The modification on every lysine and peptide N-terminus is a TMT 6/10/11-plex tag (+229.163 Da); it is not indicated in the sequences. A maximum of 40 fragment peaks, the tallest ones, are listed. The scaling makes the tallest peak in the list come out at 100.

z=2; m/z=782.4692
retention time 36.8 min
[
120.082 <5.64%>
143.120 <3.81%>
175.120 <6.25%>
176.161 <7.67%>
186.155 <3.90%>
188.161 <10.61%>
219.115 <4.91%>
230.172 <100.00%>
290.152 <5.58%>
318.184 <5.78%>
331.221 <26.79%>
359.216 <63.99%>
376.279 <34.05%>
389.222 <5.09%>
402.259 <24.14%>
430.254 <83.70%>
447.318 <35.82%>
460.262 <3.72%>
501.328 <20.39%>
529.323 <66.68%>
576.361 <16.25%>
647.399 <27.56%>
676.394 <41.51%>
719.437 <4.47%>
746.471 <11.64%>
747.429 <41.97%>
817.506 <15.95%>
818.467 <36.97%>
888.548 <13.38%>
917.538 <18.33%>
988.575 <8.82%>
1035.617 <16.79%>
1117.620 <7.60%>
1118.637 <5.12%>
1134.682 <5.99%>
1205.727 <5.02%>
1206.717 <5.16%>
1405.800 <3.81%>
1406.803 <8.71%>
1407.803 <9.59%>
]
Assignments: y1 = 376.279; y2 = 447.318; y3 = 576.361; y4 = 647.399; y5 = 746.471; y6 = 817.506; y7 = 888.548; y8 = 1035.617; y9 = 1134.682; y10 = 1205.727; b1 = 359.216; b2 = 430.254; b3 = 529.323; b4 = 676.394; b5 = 747.429; b6 = 818.467; b7 = 917.538; b8 = 988.575; b9 = 1117.620; a1 = 331.221; a2 = 402.259; a3 = 501.328; a5 = 719.437; internal-FA = 219.115; internal-FAA = 290.152; internal-AVF = 318.184; internal-AVFA = 389.222; imm(F) = 120.082; whole tag = 230.172
Best match: EAVFAAVAEAK [very strong, 99%]
Elemental formula: C66[13C]8H120N14[15N]2O20
Calculated mass: 1562.9074 Da
Observed mass: 1562.924 Da
Residues the ladder does not order: none

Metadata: Protein cleavage by trypsin. Precursors were fragmented using HCD.